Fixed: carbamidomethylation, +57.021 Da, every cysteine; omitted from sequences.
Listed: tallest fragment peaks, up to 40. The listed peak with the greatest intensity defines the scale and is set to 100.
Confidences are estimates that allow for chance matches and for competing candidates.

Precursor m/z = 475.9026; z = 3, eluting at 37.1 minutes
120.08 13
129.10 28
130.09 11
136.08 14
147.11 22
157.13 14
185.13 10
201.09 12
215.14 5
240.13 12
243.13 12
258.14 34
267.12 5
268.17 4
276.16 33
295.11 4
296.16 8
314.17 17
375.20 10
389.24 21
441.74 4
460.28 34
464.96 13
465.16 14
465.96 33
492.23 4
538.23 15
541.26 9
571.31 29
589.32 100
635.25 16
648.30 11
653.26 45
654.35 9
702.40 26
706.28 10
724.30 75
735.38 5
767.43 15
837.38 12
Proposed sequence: KMYDDAIEAIEK (prob. 0.99)
Modifications: none
Calculated monoisotopic mass: 1424.6857 Da
Precursor error: +0.2 ppm
Explained intensity: 80%
Source protein: Mannosyl-oligosaccharide 1,2-alpha-mannosidase IB (MAN1A2, O60476)
Protein positions: 421-432
Taxon: Homo sapiens
Labelled peaks:
- y1-H2O, 129.10
- y1-NH3, 130.09
- imm(Y), 136.08
- y1, 147.11
- internal AI-CO, 157.13
- internal AI, 185.13
- internal EA, 201.09
- internal IE-CO, 215.14
- internal IE, 243.13
- y2-H2O, 258.14
- y2, 276.16
- internal AIE-H2O, 296.16
- internal AIE, 314.17
- y3, 389.24
- y4, 460.28
- internal YDDA, 465.16
- b4, 538.23
- y5-H2O, 571.31
- y5, 589.32
- b5-H2O, 635.25
- b5, 653.26
- y6, 702.40
- b6-H2O, 706.28
- b6, 724.30
- b7, 837.38

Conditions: Derived from Homo sapiens. Proteins were cut into peptides with trypsin. Fragmentation was carried out by HCD.